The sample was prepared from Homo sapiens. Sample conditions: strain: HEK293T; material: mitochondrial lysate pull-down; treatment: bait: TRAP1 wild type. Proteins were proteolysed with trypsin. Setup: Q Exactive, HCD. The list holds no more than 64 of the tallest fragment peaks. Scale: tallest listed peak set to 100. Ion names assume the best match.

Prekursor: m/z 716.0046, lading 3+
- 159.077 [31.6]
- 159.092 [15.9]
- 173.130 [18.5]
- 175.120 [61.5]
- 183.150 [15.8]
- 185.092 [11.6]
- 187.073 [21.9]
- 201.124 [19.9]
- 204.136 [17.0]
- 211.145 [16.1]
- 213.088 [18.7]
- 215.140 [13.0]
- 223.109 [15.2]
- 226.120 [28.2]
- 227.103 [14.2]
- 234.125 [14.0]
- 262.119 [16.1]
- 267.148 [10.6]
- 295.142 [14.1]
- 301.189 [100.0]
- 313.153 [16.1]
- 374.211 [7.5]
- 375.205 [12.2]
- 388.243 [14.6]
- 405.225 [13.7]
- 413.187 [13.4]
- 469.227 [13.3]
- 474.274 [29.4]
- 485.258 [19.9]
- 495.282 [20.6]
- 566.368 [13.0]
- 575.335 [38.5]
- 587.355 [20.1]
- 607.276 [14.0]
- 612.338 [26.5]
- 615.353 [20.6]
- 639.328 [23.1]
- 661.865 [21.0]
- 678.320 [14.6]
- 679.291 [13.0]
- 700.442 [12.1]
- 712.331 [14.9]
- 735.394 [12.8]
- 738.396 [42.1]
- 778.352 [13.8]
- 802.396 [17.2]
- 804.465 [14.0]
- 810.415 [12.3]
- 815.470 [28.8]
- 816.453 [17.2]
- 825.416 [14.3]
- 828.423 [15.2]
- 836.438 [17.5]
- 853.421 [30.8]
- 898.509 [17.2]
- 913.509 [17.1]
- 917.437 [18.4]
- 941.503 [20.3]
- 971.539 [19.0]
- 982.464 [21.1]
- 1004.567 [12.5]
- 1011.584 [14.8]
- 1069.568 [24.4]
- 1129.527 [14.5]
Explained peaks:
ion	m/z
a2	159.077
y1	175.120
b2	187.073
b5-H2O++	295.142
y3-CH4SO	405.225
y3	469.227
y5-CH4SO	575.335
b5	607.276
y5	639.328
b6	678.320
y6-CH4SO	738.396
y6	802.396
y7	917.437
y8-CH4SO	982.464
Call: DAEKYAKFFEDYGLFM[+15.9949]R
Certainty: almost certain
Calculated mass: 2144.9877 Da
Precursor error: +2.0 ppm
Backbone bonds with an ion: 8 of 16
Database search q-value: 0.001
Protein match: Heat shock protein 75 kDa, mitochondrial (TRAP1, Q12931)
Residues: 433-449
Organism: Homo sapiens
Precursor neutral mass: 2144.992 Da